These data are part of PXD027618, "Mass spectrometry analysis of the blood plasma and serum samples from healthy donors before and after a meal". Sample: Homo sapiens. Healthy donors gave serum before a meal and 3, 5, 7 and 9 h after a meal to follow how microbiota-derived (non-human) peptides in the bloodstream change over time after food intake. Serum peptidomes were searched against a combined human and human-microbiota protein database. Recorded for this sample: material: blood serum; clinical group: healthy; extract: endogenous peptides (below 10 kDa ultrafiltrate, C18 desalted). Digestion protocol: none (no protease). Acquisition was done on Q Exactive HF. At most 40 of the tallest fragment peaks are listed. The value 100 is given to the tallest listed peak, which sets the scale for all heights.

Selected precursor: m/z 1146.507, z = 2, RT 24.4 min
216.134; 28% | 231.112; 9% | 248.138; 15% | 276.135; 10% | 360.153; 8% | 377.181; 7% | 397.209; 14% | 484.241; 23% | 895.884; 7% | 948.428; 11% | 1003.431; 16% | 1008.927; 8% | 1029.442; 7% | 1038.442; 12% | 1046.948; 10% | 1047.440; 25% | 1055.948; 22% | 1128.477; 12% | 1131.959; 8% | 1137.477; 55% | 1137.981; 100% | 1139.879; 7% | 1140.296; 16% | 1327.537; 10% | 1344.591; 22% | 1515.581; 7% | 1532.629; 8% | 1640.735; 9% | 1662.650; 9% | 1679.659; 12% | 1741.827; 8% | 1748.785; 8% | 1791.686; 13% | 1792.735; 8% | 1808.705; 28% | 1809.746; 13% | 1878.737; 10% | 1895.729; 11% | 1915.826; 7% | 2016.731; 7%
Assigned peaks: y3 = 397.209, y4 = 484.241, y8 = 948.428, y14 = 1640.735, y15 = 1741.827, y17 = 1915.826, y18²⁺ = 1008.927, b2 = 276.135, b3 = 377.181, b12 = 1344.591, b14 = 1532.629, b16 = 1808.705, b17 = 1895.729, b19²⁺ = 1055.948, b3-NH3 = 360.153, b12-NH3 = 1327.537, b14-NH3 = 1515.581, b15-NH3 = 1662.650, b16-NH3 = 1791.686, b16-H2O²⁺ = 895.884, b17-NH3 = 1878.737, b18-H2O²⁺ = 1003.431, b19-H2O²⁺ = 1046.948, b19-NH3²⁺ = 1047.440, a2 = 248.138, precursor-H2O²⁺ = 1137.477, precursor-NH3²⁺ = 1137.981, int. SK = 216.134
Candidates:
1) QFTSSTSYNRGDSTFESKSY	strong, 90%
PTMs: none
Molecular formula: C98H142N26O38
Calculated mass: 2290.9978 Da
Matched intensity: 81%
Backbone bonds with an ion: 9 of 19
Measured neutral mass: 2290.999 Da
Stretches of unproven order: Q1-F2, S7-D12, S13-T14, F15-E16, K18-S19